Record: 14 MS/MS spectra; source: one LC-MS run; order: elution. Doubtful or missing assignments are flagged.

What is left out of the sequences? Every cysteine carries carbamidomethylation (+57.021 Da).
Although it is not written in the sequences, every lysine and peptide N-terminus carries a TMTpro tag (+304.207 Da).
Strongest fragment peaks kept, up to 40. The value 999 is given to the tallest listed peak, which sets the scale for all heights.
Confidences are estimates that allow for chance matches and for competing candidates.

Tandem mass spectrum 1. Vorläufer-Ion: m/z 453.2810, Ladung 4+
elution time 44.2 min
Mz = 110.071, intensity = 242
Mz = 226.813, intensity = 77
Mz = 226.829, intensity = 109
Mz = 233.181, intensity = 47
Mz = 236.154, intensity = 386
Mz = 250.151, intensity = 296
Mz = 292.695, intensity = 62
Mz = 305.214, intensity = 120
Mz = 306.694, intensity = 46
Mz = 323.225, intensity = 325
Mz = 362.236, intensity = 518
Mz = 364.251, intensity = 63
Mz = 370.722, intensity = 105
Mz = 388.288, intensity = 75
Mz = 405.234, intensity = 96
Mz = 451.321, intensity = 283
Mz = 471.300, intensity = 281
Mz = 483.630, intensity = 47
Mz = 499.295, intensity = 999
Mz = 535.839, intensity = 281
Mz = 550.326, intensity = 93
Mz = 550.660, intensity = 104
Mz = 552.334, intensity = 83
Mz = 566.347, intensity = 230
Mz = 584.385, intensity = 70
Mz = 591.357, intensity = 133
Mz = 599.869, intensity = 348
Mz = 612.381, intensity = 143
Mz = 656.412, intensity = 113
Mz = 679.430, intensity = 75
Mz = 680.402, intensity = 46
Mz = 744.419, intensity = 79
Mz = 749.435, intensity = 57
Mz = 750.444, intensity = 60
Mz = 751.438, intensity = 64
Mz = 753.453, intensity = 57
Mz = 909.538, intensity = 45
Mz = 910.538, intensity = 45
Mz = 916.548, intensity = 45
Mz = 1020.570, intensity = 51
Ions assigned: 499.295 y4, 599.869 b8++, 250.151 y4++, 535.839 b7++, 110.071 H immonium, 612.381 b3, 591.357 b8-NH3++, 305.214 whole tag, 656.412 b9++, 370.722 y6++, 584.385 a3, 306.694 b3++
Rank 1: HLGVLVFQIPVQR (confidence 90%)
Molecular formula: C79[13C]7H141N21[15N]2O19; Monoisotopic mass: 1809.0950 Da; Share of listed intensity explained: 45%; Precursor neutral mass: 1809.095 Da

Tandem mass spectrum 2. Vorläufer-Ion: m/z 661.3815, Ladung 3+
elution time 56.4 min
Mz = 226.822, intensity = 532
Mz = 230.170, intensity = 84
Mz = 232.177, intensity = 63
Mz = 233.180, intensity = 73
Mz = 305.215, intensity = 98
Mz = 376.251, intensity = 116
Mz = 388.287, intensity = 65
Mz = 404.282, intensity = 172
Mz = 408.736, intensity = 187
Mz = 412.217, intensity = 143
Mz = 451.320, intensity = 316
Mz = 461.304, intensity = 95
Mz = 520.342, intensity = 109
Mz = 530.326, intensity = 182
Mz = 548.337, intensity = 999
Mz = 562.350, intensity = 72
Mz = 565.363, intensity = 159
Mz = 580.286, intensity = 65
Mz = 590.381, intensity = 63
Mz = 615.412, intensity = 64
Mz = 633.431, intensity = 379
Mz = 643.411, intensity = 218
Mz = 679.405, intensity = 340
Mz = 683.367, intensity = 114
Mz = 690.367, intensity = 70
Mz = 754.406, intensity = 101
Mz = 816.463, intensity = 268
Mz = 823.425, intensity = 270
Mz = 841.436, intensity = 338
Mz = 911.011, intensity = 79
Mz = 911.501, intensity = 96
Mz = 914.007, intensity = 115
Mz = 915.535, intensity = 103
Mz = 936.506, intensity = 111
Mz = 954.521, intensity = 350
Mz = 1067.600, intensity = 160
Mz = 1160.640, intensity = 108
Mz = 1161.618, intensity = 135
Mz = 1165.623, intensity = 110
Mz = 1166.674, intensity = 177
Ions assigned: 548.337 y2-NH3, 954.521 b7, 679.405 y3, 841.436 b6, 451.320 y1, 823.425 b6-H2O, 816.463 y4, 408.736 y4++, 1166.674 b9, 1067.600 b8, 565.363 y2, 376.251 b1, 683.367 b4, 936.506 b7-H2O, 915.535 y5, 754.406 b5, 305.215 whole tag
Rank 1: ASYGASLIVHNNK (confidence 99%)
Molecular formula: C76[13C]14H146N20[15N]4O25; Monoisotopic mass: 1981.1242 Da; Share of listed intensity explained: 58%; Precursor neutral mass: 1981.123 Da

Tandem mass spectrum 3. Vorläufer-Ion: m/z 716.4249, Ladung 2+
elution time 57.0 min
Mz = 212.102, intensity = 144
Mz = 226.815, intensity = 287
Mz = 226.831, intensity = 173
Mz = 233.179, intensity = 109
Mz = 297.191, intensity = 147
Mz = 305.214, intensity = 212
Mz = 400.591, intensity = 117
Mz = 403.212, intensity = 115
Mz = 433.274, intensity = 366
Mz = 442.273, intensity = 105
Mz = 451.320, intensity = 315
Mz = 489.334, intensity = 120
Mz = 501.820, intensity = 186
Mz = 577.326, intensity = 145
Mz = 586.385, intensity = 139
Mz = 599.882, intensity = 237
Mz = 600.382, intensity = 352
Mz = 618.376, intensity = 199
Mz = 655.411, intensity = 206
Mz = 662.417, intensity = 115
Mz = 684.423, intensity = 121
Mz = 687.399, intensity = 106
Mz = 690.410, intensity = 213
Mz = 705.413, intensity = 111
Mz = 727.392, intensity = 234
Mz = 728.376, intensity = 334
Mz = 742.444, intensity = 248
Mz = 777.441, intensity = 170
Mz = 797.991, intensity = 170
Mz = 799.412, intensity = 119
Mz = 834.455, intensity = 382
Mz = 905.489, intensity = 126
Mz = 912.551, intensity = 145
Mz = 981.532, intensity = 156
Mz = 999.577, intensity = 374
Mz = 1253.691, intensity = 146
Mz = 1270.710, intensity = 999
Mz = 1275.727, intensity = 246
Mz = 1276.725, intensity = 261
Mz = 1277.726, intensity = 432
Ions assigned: 834.455 b6, 999.577 y7, 433.274 b1, 451.320 y1, 742.444 y4, 690.410 b4, 305.214 whole tag, 655.411 y3, 777.441 b5, 981.532 b7, 577.326 b3, 912.551 y6, 662.417 a4
Rank 1: QSGLSGFK (confidence 99%)
Molecular formula: C52[13C]14H108N12[15N]4O18; Monoisotopic mass: 1430.8379 Da; Share of listed intensity explained: 34%; Precursor neutral mass: 1430.835 Da

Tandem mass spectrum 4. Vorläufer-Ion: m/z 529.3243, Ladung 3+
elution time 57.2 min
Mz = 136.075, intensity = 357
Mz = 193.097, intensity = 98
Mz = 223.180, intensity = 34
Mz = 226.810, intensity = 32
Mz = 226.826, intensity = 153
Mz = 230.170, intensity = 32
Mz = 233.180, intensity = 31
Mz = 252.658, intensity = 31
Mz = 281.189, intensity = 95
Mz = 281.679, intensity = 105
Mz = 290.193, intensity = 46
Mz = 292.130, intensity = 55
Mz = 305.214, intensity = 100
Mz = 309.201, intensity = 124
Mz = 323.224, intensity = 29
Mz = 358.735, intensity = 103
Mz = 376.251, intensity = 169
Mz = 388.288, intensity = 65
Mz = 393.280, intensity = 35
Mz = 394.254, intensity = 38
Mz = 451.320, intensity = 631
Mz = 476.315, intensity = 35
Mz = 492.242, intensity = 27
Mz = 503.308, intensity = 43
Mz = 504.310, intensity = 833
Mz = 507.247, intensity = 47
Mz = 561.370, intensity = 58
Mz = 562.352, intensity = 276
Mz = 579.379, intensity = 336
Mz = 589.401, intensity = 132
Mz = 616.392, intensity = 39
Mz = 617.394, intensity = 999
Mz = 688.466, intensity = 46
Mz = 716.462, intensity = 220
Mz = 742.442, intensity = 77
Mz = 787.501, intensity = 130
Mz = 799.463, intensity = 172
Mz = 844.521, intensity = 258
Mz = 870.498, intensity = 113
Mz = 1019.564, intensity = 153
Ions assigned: 617.394 b3, 504.310 b2, 451.320 y1, 136.075 Y immonium, 579.379 y2, 562.352 y2-NH3, 844.521 b6, 716.462 b4, 799.463 y4, 376.251 b1, 589.401 a3, 787.501 b5, 870.498 y5, 281.679 y2-NH3++, 305.214 whole tag, 742.442 y3, 561.370 y2-H2O, 292.130 internal YQ, 688.466 a4, 290.193 y2++, 476.315 a2
Rank 1: AQLVAGYQK (confidence 99%)
Molecular formula: C60[13C]14H122N14[15N]4O19; Monoisotopic mass: 1584.9485 Da; Share of listed intensity explained: 81%; Precursor neutral mass: 1584.951 Da

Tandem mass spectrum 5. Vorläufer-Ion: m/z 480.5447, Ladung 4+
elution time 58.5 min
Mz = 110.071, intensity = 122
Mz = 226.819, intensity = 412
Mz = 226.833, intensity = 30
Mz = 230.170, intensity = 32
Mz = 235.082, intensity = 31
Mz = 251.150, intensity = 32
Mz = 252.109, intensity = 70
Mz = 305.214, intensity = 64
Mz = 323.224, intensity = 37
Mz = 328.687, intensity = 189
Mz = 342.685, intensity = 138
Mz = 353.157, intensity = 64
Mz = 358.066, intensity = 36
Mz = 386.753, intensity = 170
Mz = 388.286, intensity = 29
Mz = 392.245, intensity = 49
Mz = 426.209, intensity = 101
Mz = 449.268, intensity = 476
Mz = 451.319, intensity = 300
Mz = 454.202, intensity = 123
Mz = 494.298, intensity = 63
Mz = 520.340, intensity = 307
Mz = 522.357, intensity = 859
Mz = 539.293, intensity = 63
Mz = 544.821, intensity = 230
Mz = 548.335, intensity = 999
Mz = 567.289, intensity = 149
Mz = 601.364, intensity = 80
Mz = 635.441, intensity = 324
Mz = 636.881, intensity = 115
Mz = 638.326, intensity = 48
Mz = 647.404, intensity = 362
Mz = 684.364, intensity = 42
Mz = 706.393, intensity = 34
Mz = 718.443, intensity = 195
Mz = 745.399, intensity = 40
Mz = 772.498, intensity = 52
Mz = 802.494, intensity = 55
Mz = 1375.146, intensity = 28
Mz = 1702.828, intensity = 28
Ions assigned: 548.335 b3, 522.357 y2, 449.268 b2, 647.404 b4, 635.441 y3, 520.340 a3, 451.319 y1, 544.821 y7++, 718.443 b5, 386.753 y4++, 454.202 internal TTNH, 110.071 H immonium, 636.881 y9++, 601.364 y8++, 252.109 internal NH, 305.214 whole tag, 353.157 internal TNH, 494.298 y6++, 772.498 y4, 392.245 b1, 251.150 internal HI
Rank 1: SGVVAITTNHIAK (confidence 99%)
Molecular formula: C73[13C]14H149N19[15N]4O24; Monoisotopic mass: 1918.1497 Da; Share of listed intensity explained: 77%; Precursor neutral mass: 1918.150 Da

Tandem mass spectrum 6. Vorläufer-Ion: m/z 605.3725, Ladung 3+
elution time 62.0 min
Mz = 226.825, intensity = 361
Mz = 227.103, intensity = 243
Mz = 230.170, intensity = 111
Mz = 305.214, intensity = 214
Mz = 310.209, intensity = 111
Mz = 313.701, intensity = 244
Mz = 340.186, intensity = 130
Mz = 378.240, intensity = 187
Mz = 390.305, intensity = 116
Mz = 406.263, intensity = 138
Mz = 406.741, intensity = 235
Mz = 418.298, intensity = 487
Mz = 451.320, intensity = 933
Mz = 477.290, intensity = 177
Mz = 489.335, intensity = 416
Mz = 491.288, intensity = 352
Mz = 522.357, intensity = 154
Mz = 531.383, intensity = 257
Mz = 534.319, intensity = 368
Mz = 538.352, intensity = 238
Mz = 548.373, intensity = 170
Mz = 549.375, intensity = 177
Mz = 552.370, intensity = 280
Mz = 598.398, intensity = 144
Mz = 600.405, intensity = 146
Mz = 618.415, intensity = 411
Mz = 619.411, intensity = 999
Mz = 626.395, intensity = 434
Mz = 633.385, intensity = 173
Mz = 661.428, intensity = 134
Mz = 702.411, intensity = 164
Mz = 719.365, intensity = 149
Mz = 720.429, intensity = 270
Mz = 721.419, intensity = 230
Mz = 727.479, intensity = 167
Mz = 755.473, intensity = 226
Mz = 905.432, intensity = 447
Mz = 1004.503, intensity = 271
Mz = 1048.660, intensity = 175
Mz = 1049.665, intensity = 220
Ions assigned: 619.411 y3, 451.320 y1, 418.298 b1, 618.415 b3, 491.288 b6++, 531.383 b2, 227.103 internal PE, 755.473 b4, 305.214 whole tag, 378.240 b4++, 727.479 a4, 522.357 y2, 600.405 b3-H2O, 340.186 internal PEL, 390.305 a1, 310.209 y3++
Rank 1: ILSHPELTPAK (confidence 99%)
Molecular formula: C71[13C]14H142N16[15N]4O22; Monoisotopic mass: 1813.0959 Da; Share of listed intensity explained: 47%; Precursor neutral mass: 1813.096 Da

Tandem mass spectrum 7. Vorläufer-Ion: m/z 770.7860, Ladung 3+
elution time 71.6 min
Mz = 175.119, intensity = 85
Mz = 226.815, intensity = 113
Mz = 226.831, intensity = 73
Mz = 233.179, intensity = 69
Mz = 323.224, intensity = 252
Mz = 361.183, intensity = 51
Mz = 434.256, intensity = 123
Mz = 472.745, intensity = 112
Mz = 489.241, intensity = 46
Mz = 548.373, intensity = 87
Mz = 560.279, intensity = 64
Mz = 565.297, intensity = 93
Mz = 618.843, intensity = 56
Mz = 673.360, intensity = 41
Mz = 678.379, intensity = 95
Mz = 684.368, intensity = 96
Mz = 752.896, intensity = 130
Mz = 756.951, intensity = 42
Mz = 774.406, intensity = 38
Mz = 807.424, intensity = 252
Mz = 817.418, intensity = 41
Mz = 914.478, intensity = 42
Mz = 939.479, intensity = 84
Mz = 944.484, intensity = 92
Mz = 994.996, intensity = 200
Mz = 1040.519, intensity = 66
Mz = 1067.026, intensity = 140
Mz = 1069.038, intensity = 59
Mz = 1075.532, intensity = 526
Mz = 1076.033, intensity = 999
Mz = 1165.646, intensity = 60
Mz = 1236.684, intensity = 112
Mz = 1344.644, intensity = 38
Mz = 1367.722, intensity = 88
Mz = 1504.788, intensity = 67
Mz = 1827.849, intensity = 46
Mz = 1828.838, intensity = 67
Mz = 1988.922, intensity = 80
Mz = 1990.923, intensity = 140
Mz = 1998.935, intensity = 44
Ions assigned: 548.373 y2, 756.951 b8++
Rank 1: LKSELGFEYSPK (confidence 60%)
Precursor neutral mass: 2309.336 Da

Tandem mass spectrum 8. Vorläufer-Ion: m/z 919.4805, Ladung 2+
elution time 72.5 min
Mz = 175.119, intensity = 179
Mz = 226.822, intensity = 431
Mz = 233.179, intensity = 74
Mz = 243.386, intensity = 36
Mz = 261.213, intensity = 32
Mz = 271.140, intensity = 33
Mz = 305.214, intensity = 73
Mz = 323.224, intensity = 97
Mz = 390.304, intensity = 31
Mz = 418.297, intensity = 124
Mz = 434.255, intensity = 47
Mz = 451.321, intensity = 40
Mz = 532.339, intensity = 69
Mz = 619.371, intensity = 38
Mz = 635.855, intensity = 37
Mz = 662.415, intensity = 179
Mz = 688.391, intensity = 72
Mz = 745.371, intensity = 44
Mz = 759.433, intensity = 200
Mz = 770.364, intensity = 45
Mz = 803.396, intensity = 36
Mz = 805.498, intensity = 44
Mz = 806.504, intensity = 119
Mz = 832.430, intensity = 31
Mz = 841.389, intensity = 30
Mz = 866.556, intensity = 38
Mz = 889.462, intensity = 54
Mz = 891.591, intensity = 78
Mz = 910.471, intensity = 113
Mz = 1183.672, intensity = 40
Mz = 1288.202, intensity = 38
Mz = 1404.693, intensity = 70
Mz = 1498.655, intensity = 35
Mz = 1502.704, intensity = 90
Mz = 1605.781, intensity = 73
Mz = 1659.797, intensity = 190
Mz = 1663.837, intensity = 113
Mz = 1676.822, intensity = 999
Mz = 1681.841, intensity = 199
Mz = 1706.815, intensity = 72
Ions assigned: 175.119 y1, 1663.837 b8, 910.471 parent-H2O++, 305.214 whole tag, 1404.693 y8, 434.255 b1, 1183.672 b4, 866.556 b2, 635.855 b5++, 832.430 b8++
Rank 1: EKMWSFMDR (confidence 95%)
Molecular formula: C70[13C]14H130N16[15N]4O21S2; Monoisotopic mass: 1836.9512 Da; Share of listed intensity explained: 17%; Precursor neutral mass: 1836.946 Da

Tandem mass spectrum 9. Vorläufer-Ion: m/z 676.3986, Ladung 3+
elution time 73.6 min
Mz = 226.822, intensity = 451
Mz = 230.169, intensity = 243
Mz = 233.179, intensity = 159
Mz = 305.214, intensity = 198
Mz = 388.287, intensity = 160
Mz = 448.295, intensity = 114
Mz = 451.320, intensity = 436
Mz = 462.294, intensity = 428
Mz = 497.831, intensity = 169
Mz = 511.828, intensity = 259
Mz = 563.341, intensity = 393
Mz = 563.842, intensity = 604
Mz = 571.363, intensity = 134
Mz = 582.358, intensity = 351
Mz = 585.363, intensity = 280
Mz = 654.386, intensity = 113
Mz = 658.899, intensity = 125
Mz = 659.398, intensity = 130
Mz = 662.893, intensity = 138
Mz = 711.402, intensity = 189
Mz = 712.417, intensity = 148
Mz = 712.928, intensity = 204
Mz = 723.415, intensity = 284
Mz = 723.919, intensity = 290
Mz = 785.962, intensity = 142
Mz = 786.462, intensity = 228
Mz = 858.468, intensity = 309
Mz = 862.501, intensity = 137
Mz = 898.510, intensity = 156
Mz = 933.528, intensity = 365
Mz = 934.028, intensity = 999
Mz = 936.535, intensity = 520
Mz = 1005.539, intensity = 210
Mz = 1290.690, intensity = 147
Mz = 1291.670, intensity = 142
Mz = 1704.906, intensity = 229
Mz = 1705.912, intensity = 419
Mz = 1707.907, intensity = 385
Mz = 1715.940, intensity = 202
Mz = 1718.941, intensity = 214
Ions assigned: 451.320 y1, 462.294 b3++, 582.358 y2, 858.468 y4, 723.919 b7++ iso1, 723.415 b7++, 585.363 b5++, 511.828 b4++, 1005.539 y5, 305.214 whole tag, 711.402 y3, 659.398 b6++ iso1, 658.899 b6++
Rank 1: KGEVFFEMK (confidence 99%)
Molecular formula: C76[13C]21H154N14[15N]6O23S; Monoisotopic mass: 2026.1743 Da; Share of listed intensity explained: 32%; Precursor neutral mass: 2026.174 Da

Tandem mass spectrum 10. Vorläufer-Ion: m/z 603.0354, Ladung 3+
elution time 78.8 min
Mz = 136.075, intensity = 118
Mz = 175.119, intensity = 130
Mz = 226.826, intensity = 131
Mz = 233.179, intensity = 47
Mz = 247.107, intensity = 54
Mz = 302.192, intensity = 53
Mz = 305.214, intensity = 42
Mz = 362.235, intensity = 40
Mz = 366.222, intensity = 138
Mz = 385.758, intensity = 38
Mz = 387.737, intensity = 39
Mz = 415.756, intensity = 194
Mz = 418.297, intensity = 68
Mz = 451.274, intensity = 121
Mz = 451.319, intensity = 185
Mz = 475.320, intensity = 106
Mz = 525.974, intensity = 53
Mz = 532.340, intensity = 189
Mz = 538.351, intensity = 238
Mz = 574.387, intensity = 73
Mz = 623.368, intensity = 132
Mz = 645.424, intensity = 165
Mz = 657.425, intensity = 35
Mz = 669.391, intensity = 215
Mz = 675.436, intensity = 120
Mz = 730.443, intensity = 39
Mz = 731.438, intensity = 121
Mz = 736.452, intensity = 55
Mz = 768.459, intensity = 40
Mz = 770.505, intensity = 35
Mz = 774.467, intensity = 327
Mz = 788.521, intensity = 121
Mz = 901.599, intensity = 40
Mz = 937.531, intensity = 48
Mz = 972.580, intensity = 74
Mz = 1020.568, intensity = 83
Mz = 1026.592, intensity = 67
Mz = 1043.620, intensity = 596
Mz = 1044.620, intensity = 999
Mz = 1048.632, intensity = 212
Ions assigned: 451.319 y1, 623.368 y3, 731.438 b4, 475.320 b2, 972.580 b7, 736.452 y4, 305.214 whole tag
Rank 1: AVQQVAAVLGDK (confidence 90%)
Molecular formula: C68[13C]14H141N17[15N]4O23; Monoisotopic mass: 1806.0860 Da; Share of listed intensity explained: 13%; Precursor neutral mass: 1806.084 Da
Apparently also in the isolation window: LNLEYTVMSK (3+, m/z 602.68): 532.340 b2, 538.351 y2, 645.424 b3, 669.391 y3, 768.459 y4, 774.467 b4, 937.531 b5

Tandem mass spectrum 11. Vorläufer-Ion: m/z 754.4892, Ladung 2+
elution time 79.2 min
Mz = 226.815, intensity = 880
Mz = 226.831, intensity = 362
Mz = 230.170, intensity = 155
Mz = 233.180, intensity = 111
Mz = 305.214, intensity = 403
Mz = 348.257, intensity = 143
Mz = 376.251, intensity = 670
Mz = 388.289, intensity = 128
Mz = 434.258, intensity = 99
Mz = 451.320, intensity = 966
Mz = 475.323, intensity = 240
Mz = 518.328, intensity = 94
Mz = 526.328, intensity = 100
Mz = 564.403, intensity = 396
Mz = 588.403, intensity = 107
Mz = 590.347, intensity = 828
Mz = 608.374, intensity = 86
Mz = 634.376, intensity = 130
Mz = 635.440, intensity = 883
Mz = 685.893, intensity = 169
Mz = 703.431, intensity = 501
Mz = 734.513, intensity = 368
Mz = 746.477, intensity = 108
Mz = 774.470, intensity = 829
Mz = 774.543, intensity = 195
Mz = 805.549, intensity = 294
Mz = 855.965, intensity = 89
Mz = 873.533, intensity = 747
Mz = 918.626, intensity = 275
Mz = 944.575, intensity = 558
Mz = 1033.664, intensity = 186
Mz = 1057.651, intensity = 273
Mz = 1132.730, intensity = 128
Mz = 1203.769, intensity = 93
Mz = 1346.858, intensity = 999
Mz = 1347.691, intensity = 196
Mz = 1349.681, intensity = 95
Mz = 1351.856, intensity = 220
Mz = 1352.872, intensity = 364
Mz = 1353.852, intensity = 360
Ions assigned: 451.320 y1, 635.440 y3, 774.470 b5, 590.347 b3, 873.533 b6, 376.251 b1, 944.575 b7, 703.431 b4, 305.214 whole tag, 564.403 y2, 734.513 y4, 805.549 y5, 918.626 y6, 1057.651 b8, 475.323 b2, 1033.664 y7, 348.257 a1, 1132.730 y8, 746.477 a5
Rank 1: AVDLAVALK (confidence 99%)
Molecular formula: C57[13C]14H124N12[15N]4O18; Monoisotopic mass: 1506.9631 Da; Share of listed intensity explained: 64%; Precursor neutral mass: 1506.964 Da

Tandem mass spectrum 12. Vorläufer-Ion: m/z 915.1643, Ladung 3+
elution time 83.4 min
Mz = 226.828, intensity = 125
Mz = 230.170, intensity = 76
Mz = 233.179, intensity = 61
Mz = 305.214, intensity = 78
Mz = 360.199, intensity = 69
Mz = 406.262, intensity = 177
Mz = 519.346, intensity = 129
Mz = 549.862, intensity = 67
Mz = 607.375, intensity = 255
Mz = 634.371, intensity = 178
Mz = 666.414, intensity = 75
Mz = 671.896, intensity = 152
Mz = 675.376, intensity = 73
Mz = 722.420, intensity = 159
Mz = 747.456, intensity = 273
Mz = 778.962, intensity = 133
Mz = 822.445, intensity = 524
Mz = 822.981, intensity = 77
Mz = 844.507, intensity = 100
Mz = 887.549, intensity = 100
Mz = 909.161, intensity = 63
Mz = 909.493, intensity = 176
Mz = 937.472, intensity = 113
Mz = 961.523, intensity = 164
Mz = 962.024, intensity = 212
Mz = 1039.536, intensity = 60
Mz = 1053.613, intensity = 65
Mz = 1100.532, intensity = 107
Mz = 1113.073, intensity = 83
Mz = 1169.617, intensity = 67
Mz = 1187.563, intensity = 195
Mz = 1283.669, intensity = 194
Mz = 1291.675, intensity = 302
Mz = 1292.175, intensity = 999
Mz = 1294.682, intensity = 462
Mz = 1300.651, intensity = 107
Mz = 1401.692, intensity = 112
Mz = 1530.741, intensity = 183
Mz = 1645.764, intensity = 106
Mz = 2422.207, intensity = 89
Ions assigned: 822.445 y7, 607.375 b5++, 962.024 b11++ iso1, 1187.563 y10, 1530.741 y13, 406.262 b1, 909.493 parent-NH3+++, 961.523 b11++, 722.420 b7++, 671.896 b6++, 778.962 b8++, 519.346 b2, 937.472 y8, 1401.692 y12, 1300.651 y11, 1100.532 y9, 1645.764 y14, 1113.073 y16++, 305.214 whole tag, 666.414 b3, 675.376 y6, 360.199 y3, 1169.617 y17++, 549.862 b4++, 909.161 parent-H2O+++, 1039.536 y15++
Rank 1: TIFKDETLSYDFTTLANR (confidence 99%)
Molecular formula: C112[13C]14H197N25[15N]4O38; Monoisotopic mass: 2742.4725 Da; Share of listed intensity explained: 54%; Precursor neutral mass: 2742.471 Da

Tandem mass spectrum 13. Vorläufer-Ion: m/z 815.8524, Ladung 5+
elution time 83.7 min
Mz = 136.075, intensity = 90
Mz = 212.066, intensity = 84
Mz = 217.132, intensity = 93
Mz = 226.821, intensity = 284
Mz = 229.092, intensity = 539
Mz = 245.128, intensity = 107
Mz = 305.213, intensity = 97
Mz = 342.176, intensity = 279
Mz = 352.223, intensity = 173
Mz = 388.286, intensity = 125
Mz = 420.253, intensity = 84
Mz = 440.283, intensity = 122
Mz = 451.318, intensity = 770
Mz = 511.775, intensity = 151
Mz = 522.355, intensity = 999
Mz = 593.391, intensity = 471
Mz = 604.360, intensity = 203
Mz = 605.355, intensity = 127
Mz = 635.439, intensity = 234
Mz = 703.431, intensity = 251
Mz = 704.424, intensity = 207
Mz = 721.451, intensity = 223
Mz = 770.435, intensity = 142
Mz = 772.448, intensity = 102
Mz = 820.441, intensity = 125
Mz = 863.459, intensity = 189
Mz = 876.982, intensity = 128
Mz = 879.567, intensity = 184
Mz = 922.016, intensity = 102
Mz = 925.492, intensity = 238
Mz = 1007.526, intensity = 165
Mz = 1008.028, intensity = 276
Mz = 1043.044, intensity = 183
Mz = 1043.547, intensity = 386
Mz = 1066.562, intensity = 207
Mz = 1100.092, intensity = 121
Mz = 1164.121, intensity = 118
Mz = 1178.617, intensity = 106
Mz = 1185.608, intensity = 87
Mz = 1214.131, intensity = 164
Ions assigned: 522.355 y2, 451.318 y1, 703.431 b4, 635.439 y3, 704.424 internal GDKV, 604.360 b3, 863.459 b5, 879.567 y5, 605.355 internal GDK, 440.283 y5++, 1178.617 b8-H2O, 922.016 b11++, 305.213 whole tag, 136.075 Y immonium
Rank 1: DLAVCIYGDKVPADKYMNTEPFLAK (confidence 90%)
Molecular formula: C161[13C]28H300N34[15N]8O51S2; Monoisotopic mass: 4074.2316 Da; Share of listed intensity explained: 42%; Precursor neutral mass: 4074.226 Da

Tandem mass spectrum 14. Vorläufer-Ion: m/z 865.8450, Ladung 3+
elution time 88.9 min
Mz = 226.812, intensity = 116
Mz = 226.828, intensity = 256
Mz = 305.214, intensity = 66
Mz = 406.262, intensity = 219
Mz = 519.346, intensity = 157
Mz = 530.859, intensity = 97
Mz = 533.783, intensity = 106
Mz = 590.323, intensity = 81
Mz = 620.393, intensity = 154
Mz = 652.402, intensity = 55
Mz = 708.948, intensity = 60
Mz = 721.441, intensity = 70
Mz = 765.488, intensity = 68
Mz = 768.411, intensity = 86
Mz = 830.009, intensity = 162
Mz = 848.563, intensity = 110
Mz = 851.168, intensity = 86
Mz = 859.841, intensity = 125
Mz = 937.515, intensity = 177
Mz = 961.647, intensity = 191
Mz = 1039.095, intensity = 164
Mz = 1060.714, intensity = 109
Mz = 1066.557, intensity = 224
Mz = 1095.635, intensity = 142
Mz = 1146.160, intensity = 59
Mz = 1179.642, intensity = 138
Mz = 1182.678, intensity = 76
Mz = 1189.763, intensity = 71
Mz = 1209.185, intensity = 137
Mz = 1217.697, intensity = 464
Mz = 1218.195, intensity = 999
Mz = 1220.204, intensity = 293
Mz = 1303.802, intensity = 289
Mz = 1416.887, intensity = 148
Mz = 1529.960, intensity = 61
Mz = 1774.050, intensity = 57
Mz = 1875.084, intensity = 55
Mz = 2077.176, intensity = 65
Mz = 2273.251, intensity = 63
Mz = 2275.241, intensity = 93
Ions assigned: 1303.802 y8, 1066.557 b7, 406.262 b1, 961.647 y5, 937.515 b6, 1039.095 y15++, 830.009 y11++, 519.346 b2, 620.393 b3, 1416.887 y9, 1095.635 y16++, 1179.642 b8, 859.841 parent-H2O+++, 848.563 y4, 1060.714 y6, 530.859 y6++, 1189.763 y7, 721.441 b4, 765.488 y10++, 305.214 whole tag, 2077.176 y15, 1529.960 y10, 708.948 y9++, 1774.050 y12, 652.402 y8++, 1875.084 y13
Rank 1: TITTTDELLNEVIQLKR (confidence 99%)
Molecular formula: C102[13C]14H201N25[15N]4O36; Monoisotopic mass: 2594.5140 Da; Share of listed intensity explained: 53%; Precursor neutral mass: 2594.513 Da

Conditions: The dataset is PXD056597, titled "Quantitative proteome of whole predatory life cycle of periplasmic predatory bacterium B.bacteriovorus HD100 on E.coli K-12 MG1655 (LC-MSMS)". The sample material stems from Bdellovibrio bacteriovorus HD100. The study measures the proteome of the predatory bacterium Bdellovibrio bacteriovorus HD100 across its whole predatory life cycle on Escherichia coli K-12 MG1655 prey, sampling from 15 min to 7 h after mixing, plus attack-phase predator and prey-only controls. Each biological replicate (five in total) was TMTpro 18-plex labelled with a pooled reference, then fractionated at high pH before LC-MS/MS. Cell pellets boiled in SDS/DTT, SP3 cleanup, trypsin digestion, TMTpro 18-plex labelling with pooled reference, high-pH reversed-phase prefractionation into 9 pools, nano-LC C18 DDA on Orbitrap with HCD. Conditions of this sample: strain: HD100 and K-12 MG1655; material: cell pellet; genotype: wild type; medium: Ca/HEPES buffer. Digestion enzyme: trypsin. Instrument for these spectra: Orbitrap Fusion Lumos.